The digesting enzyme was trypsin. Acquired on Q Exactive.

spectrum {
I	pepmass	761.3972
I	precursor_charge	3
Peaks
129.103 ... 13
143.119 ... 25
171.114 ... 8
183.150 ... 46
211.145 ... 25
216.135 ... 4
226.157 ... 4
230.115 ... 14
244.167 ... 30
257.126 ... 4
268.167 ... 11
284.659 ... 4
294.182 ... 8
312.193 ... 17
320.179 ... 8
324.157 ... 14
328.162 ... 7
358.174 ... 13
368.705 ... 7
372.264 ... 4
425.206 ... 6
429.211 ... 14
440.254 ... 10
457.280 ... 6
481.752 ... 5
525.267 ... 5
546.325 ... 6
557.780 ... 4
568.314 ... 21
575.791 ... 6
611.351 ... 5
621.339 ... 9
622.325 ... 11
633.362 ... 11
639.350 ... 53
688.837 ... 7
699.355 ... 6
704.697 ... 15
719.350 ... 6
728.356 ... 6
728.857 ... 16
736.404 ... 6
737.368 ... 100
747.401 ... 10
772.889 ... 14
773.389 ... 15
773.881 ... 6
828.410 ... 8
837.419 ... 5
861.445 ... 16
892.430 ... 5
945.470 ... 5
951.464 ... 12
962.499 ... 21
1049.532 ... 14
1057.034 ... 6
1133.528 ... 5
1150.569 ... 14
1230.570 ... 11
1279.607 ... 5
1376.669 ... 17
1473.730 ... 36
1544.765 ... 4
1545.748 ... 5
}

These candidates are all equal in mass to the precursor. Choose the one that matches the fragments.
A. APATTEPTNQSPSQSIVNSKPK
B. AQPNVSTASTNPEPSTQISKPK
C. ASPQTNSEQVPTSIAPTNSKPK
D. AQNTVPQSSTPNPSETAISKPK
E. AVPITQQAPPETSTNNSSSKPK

Pick E, AVPITQQAPPETSTNNSSSKPK. The number of matched b and y ions is 2 for A, 2 for B, 2 for C, 2 for D and 22 for E.

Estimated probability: 0.99
Peak identities: y(2) (244.167), y(3) (372.264), y(5) (546.325), y(6) (633.362), y(7) (747.401), y(8) (861.445), y(9) (962.499), y(9) 2+ (481.752), y(10) (1049.532), y(10) 2+ (525.267), y(11) (1150.569), y(11) 2+ (575.791), y(12) (1279.607), y(13) (1376.669), y(13) 2+ (688.837), y(14) (1473.730), y(14) 2+ (737.368), y(15) (1544.765), y(15) 2+ (772.889), y(18) 2+ (951.464), y(20) 3+ (704.697), b(2) (171.114), b(3) (268.167), y(1)-H2O (129.103), y(2)-H2O (226.157), y(9)-NH3 (945.470), y(14)-H2O 2+ (728.356), y(14)-NH3 2+ (728.857), y(16)-NH3 2+ (828.410), y(17)-NH3 2+ (892.430), a(2) (143.119), internal-PI-CO (183.150), internal-PI (211.145), internal-SK (216.135), internal-TQ (230.115), internal-QQ (257.126), internal-PIT-H2O (294.182), internal-PIT (312.193), internal-PPE (324.157), internal-QQA (328.162), internal-TQQ (358.174), internal-PPET (425.206), internal-TQQA (429.211), internal-PITQ (440.254), internal-PITQQ (568.314), internal-PITQQA (639.350), y(15) 2+ isotope (773.389)